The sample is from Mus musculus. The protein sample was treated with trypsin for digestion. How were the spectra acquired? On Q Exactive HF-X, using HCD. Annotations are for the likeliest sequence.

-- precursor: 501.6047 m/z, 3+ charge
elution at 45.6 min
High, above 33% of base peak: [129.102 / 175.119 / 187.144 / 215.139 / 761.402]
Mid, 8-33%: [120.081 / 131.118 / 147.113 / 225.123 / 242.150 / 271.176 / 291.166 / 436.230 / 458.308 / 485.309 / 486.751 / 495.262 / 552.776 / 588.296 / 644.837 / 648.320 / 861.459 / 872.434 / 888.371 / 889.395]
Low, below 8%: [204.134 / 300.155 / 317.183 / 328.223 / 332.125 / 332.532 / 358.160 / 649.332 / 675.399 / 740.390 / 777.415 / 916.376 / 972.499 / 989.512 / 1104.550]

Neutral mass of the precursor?
1501.792 Da, from (m/z − 1.00728) × 3.

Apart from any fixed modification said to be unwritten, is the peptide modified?
No.

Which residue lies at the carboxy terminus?
Lysine, i.e. K.

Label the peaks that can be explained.
y1 +K at 147.113, y6 at 675.399, y8 +GE at 861.459, y9 +Q at 989.512, y9^2 at 495.262, y10 +D at 1104.550, y10^2 at 552.776, y11^2 +A at 588.296, y12^2 +L at 644.837, b2 +TL at 215.139, b3 +L at 328.223, y1-H2O at 129.102, y9-NH3 at 972.499, y9-NH3^2 at 486.751, a2 at 187.144, int(LAD) at 300.155

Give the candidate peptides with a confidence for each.
TLLADQGEIRVGCK (very high, 99%)

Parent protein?
Metastasis-associated protein MTA2 (Mta2, Q9R190), residues 139 to 152.

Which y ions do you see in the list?
y1, y6, y8, y9, y10, y11 and y12.

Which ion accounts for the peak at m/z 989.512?
The peak at m/z 989.512 is y9: the last 9 residues (QGEIRVGCK), charge 1+.

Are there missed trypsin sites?
1, on the C-terminal side of R10.